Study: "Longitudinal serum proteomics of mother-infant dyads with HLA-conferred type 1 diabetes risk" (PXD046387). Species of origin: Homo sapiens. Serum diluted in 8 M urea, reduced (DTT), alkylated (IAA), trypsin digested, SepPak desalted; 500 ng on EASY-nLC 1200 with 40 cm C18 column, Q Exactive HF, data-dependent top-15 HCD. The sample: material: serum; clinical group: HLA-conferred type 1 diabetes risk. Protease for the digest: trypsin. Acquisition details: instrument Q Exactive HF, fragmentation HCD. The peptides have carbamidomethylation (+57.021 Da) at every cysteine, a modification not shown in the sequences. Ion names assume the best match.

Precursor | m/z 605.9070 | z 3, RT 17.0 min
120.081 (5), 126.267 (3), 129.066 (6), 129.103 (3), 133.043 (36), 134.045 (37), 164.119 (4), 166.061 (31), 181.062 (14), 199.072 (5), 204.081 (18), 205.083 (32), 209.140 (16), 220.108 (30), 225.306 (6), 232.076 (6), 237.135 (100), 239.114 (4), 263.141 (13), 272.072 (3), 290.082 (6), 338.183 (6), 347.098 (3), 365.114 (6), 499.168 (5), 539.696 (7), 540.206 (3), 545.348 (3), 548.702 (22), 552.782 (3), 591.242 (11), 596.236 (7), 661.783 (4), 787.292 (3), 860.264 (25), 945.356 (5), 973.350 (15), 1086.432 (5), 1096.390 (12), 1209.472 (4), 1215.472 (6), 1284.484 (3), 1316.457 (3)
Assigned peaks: {"y_1": 134.045, "y_2": 205.083, "y_3": 365.114, "b_2": 237.135, "b_3": 338.183, "b_6": 787.292, "b_9": 1096.390, "b_9^2+": 548.702, "b_10": 1209.472, "b_11^2+": 661.783, "y_3-18": 347.098, "b_9-18^2+": 539.696, "b_10-18^2+": 596.236, "a_2": 209.140, "CA-28 internal": 204.081, "CA internal": 232.076, "HT internal": 239.114, "EC-18 internal": 272.072, "EC internal": 290.082, "imm C(cam)": 133.043}
Peptide: VHTECCHGDLLECAD
Assignment confidence: 0.99
Other contenders: none in contention
Mods: only the fixed ones
Chemical formula: C71H110N22O28S3
Calculated mass: 1814.7022 Da
Bonds covered: 9 of 14
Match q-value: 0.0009
Protein match: Albumin (ALB, P02768)
Taxon: Homo sapiens
Measured neutral mass: 1814.699 Da
Specificity: one end was not made by the enzyme
Order not fixed by the main ion series: V1-H2, E4-C6, H7-D9